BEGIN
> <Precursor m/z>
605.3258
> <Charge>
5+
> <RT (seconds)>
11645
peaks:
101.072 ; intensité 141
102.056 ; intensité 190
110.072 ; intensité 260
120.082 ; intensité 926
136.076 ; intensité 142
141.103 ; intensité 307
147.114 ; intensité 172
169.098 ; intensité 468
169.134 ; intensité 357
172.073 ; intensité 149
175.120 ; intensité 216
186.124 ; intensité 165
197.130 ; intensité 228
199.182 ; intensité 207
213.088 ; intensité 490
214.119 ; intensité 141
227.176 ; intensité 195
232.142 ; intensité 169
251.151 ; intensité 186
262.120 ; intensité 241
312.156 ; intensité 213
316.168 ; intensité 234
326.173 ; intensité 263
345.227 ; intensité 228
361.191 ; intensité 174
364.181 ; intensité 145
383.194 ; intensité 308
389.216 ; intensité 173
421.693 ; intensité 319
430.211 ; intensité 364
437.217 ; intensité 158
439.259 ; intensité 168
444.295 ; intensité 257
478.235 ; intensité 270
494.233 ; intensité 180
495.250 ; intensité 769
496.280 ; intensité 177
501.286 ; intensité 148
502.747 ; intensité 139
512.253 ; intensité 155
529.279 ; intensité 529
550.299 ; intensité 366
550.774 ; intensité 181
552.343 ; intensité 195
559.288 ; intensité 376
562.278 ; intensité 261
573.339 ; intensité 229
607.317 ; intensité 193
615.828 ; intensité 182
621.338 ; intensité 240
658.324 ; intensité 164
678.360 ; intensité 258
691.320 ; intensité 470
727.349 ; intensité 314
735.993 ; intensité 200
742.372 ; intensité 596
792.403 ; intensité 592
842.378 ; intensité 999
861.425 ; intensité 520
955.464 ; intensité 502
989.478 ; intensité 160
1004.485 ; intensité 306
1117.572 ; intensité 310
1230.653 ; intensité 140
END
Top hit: HIADLAGNPDLILPVPAFNVIN(deam)GGSHAGNK
How sure: firm, 99%
Molecular formula: C135H212N38O41
Theoretical neutral mass: 3021.5672 Da
Share of listed intensity explained: 77%
Residues the ladder does not order: H1-I2, A3-D4, P9-D10, L13-V15, P16-A17, F18-V20, G23-H26, A27-N29
Peak assignments: 147.114 [y1], 389.216 [y4], 727.349 [y8], 364.181 [y8^2+], 842.378 [y9], 421.693 [y9^2+], 955.464 [y10], 478.235 [y10^2+], 658.324 [y13^2+], 742.372 [y15^2+], 495.250 [y15^3+], 251.151 [b2], 437.217 [b4], 550.299 [b5], 621.338 [b6], 678.360 [b7], 792.403 [b8], 1004.485 [b10], 502.747 [b10^2+], 1117.572 [b11], 559.288 [b11^2+], 1230.653 [b12], 615.828 [b12^2+], 494.233 [b10-17^2+], 550.774 [b11-17^2+], 607.317 [b12-17^2+], 141.103 [internal-PA-28], 169.098 [internal-PA], 169.134 [internal-PV-28], 172.073 [internal-GN], 186.124 [internal-NV-28], 197.130 [internal-PV], 199.182 [internal-LI-28], 213.088 [internal-PD], 214.119 [internal-NV], 227.176 [internal-LI], 262.120 [internal-FN], 316.168 [internal-PAF], 326.173 [internal-PDL], 361.191 [internal-FNV], 430.211 [internal-PAFN], 439.259 [internal-PDLI], 529.279 [internal-PAFNV], 552.343 [internal-PDLIL], 110.072 [H immonium], 120.082 [F immonium]

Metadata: Sample: Homo sapiens. Experimental condition: method: Q Exactive, LC-MS/MS. Protein digestion was performed with trypsin. Fragmentation = HCD.